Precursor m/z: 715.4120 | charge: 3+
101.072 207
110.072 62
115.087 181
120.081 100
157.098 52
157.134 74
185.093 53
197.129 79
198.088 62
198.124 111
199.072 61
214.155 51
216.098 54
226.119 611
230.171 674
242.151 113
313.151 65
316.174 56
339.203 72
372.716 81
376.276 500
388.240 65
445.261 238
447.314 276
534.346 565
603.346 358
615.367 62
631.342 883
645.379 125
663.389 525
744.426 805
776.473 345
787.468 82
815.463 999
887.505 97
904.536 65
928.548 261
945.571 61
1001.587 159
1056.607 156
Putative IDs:
1) [TMT6plex]-GTGWLALQSPQIESAK[TMT6plex] | very strong, 99%
Elemental formula: C91[13C]8H160N22[15N]2O28
Calculated monoisotopic mass: 2143.2043 Da
Precursor error: +4.6 ppm
Share of listed intensity explained: 91%
Observed mass: 2143.214 Da
Residues whose order the peaks leave open: G1-T2
Annotation: 376.28 is y1+, 447.31 is y2+, 534.35 is y3+, 663.39 is y4+, 776.47 is y5+, 904.54 is y6+, 1001.59 is y7+, 388.24 is b2+, 445.26 is b3+, 631.34 is b4+, 744.43 is b5+, 815.46 is b6+, 928.55 is b7+, 1056.61 is b8+, 645.38 is y4-H2O+, 887.51 is y6-NH3+, 603.35 is a4+, 787.47 is a6+, 157.10 is int. SP-CO, 185.09 is int. SP, 198.09 is int. QS-H2O, 198.12 is int. PQ-CO, 214.16 is int. LQ-CO, 216.10 is int. QS, 226.12 is int. PQ, 242.15 is int. LQ, 313.15 is int. QSP, 339.20 is int. PQI, 101.07 is immonium Q, 230.17 is tag ion

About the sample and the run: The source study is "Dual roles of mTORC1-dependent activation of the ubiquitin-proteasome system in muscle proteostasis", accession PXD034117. organism=Mus musculus. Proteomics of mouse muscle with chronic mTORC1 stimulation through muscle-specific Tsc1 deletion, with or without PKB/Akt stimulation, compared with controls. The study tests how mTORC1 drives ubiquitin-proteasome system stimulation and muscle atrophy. Digestion protease: trypsin. The instrument in this experiment was Q Exactive HF.